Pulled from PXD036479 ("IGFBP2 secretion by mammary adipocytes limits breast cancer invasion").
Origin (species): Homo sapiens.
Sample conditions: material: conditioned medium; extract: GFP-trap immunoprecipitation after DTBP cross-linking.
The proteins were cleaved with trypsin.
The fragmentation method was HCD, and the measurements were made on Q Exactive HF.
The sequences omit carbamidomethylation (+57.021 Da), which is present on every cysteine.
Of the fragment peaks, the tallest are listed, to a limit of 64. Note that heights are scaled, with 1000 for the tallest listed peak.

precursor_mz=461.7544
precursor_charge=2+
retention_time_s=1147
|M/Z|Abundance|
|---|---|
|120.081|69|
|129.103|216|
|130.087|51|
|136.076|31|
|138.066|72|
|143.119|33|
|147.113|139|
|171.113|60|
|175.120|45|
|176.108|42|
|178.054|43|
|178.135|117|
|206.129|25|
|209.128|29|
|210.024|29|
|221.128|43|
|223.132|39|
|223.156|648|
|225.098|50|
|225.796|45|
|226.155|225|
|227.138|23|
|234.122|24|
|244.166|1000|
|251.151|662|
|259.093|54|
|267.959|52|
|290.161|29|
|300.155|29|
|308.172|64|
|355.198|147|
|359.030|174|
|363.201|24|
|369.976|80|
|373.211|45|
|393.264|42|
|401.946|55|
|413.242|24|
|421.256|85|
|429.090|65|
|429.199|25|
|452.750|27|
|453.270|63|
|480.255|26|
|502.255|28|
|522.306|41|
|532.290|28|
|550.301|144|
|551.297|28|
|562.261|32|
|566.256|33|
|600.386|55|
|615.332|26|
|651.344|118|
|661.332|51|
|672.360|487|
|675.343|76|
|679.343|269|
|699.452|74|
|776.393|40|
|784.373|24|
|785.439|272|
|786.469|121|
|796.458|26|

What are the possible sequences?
{"HLGLEEPK": "99%"}

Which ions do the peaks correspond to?
244.166  y2
251.151  b2
223.156  a2
672.360  y6
785.439  y7
679.343  b6
226.155  y2-H2O
129.103  y1-H2O
355.198  y3-H2O
550.301  b5
147.113  y1
651.344  a6
421.256  b4
308.172  b3
171.113  int(LG)
259.093  int(EE)
130.087  y1-NH3
661.332  b6-H2O
373.211  y3
393.264  a4
522.306  a5
776.393  b7
143.119  int(LG-CO)
300.155  int(GLE)
290.161  b3-H2O
532.290  b5-H2O
502.255  y4
452.750  p-H2O^2+
615.332  y5
429.199  int(GLEE)
413.242  int(LGLE)
227.138  y2-NH3

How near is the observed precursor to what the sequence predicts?
A theoretical m/z of 461.7533 puts the error at +2.5 ppm.

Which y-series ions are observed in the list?
y1, y2, y3, y4, y5, y6 and y7.

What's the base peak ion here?
The peak at m/z 244.166 is the ion y2, which here means the last 2 residues (PK), charge 1+.

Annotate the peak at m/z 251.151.
The ion at m/z 251.151 is b2, corresponding to the first 2 residues (HL), charge 1+.